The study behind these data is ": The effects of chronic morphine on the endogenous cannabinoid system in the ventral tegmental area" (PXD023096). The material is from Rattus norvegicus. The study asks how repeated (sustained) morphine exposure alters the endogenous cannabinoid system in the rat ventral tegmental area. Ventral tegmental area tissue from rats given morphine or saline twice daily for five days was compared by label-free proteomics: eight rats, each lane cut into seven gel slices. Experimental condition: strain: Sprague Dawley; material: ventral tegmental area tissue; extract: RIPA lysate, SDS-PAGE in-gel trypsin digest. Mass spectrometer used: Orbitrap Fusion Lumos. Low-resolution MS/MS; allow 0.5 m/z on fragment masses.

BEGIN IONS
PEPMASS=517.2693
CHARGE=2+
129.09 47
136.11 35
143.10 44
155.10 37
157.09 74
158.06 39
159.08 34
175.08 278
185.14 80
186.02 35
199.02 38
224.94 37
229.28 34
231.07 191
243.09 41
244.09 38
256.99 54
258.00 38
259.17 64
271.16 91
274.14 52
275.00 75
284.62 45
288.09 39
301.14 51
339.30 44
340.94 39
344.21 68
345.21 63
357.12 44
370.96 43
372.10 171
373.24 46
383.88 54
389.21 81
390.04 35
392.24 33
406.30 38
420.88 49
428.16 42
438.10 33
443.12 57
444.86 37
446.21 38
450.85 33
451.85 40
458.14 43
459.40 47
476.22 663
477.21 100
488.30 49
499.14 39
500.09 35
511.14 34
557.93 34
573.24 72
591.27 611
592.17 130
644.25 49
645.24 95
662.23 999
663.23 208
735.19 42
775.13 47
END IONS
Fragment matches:
- 175.08: y1 +R
- 288.09: y2 +L
- 389.21: y3 +T
- 476.22: y4 +S
- 591.27: y5 +D
- 662.23: y6 +A
- 259.17: b2 +(-nh3)-QF
- 372.10: b3 +I
- 443.12: b4 +A
- 645.24: b6 +DS
- 157.09: y1-H2O
- 271.16: y2-NH3
- 573.24: y5-H2O
- 644.25: y6-H2O
- 231.07: a2
- 344.21: a3
- 373.24: b3 iso1
- 477.21: y4 iso1
- 592.17: y5 iso1
- 663.23: y6 iso1
Leading candidate: (-nh3)-QFIADSTLR
ID confidence: 0.99
Theoretical neutral mass: 1032.5240 Da | Explained intensity: 68% | Protein: Protein bassoon (Bsn, O88778) | Residues: 2821-2829 | Species: Rattus norvegicus | Measured neutral mass: 1032.524 Da